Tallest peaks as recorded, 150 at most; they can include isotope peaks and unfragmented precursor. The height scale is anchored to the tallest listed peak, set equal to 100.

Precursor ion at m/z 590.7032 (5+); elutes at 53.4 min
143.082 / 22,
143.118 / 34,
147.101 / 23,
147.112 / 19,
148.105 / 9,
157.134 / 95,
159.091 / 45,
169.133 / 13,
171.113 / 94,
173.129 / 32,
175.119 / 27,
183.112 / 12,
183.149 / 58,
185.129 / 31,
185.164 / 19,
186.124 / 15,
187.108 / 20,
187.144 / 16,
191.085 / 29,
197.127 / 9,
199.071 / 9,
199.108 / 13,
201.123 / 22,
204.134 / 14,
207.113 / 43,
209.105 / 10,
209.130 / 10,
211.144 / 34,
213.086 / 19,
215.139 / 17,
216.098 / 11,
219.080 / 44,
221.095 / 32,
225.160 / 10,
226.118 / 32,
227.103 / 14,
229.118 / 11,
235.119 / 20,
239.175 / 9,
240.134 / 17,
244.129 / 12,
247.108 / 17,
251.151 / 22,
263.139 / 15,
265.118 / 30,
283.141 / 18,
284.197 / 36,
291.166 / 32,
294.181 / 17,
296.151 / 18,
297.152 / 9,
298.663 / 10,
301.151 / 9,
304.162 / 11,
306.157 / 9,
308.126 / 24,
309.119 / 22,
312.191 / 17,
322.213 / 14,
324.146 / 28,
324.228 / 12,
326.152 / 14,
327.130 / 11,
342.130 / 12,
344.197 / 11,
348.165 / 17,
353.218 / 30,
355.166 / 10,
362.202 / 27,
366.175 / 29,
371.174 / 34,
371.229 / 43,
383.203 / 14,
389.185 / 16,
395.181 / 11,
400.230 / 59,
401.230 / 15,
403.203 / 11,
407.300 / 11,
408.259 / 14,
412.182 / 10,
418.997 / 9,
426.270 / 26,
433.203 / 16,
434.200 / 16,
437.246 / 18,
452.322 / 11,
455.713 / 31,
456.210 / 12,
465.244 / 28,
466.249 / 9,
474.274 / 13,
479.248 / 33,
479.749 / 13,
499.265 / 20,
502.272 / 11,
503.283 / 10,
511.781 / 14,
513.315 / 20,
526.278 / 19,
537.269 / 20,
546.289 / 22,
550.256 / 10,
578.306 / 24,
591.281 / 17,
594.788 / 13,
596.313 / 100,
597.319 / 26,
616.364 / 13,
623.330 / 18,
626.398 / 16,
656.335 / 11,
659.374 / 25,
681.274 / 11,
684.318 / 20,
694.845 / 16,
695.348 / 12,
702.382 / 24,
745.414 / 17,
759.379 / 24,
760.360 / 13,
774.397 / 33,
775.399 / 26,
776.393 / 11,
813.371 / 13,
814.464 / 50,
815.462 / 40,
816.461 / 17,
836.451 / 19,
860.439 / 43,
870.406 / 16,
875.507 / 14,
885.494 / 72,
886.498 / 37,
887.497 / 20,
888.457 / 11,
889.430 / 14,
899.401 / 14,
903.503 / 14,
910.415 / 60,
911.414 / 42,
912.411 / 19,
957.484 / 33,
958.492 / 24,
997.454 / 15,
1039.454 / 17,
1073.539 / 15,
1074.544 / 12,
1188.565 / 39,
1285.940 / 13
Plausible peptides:
1. ALVDLHWSWDKPITVN[Deamidated]GKEYPHASGK (0.90)
Modified residues: deamidation on N16 | Chemical formula: C136H201N35O39 | Calculated monoisotopic mass: 2948.4821 Da | Error: -0.8 ppm | Backbone bonds with an ion: 12 of 25 | Source protein: Elongation factor 1-gamma 1 (MMYC01_204766, A0A175W7C5) | Protein positions: 379-404 | Neutral mass: 2948.480 Da
Annotation: 147.112 y1, 204.134 y2, 291.166 y3, 362.202 y4, 499.265 y5, 596.313 y6, 298.663 y6^2+, 759.379 y7, 1073.539 y10, 537.269 y10^2+, 1188.565 y11, 594.788 y11^2+, 694.845 y13^2+, 889.430 y23^3+, 185.129 b2, 284.197 b3, 186.124 y2-H2O, 187.108 y2-NH3, 344.197 y4-H2O, 578.306 y6-H2O, 870.406 y8-H2O, 157.134 a2, 216.098 ASG internal, 294.181 PIT-H2O internal, 301.151 N[Deamidated]GK internal, 306.157 PHA internal, 312.191 PIT internal, 366.175 DLH internal, 465.244 VDLH internal, 159.091 Imm-W, 466.249 VDLH internal isotope, 597.319 y6 isotope, 695.348 y13^2+ isotope, 1074.544 y10 isotope

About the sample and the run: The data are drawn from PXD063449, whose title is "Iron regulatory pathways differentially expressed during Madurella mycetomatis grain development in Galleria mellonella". The specimen is from Madurella mycetomatis. Conditions of this sample: strain: MM55; material: mycelia; treatment: iron limitation; time: 7 days; medium: iron-deplete yeast nitrogen base with glucose and glutamine, pH 6.5; extract: SDS lysate, FASP tryptic digest. The sample was digested using trypsin. These are HCD spectra acquired on Q Exactive.